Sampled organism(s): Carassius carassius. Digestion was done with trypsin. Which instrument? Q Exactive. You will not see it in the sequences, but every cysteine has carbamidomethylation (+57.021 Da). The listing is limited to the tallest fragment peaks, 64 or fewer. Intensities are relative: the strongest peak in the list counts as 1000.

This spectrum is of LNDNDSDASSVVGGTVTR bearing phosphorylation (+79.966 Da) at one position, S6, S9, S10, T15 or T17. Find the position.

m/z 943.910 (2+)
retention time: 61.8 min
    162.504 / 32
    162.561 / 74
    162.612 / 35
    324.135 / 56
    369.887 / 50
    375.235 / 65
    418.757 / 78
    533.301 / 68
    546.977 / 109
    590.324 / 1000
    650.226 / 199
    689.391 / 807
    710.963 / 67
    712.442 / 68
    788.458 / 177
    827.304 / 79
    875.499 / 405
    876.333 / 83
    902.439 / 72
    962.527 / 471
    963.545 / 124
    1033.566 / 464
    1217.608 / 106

It is on S6, making the peptide LNDNDS[Phospho]DASSVVGGTVTR. ion(s): y10 at 962.527 and y11 at 1033.566 | fits: S6 | does not fit: S9. Looking at y9 at 875.499, y10 at 962.527 and y11 at 1033.566, the match is with S6, not with S10. Ion(s) y6 at 590.324, y7 at 689.391 and y10 at 962.527: match for S6, no match for T15.

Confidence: 99%
Marked peaks: 375.235: y3, 533.301: y5, 590.324: y6, 689.391: y7, 788.458: y8, 827.304: b8-H3PO4, 875.499: y9, 962.527: y10, 1033.566: y11, 1217.608: y13-H3PO4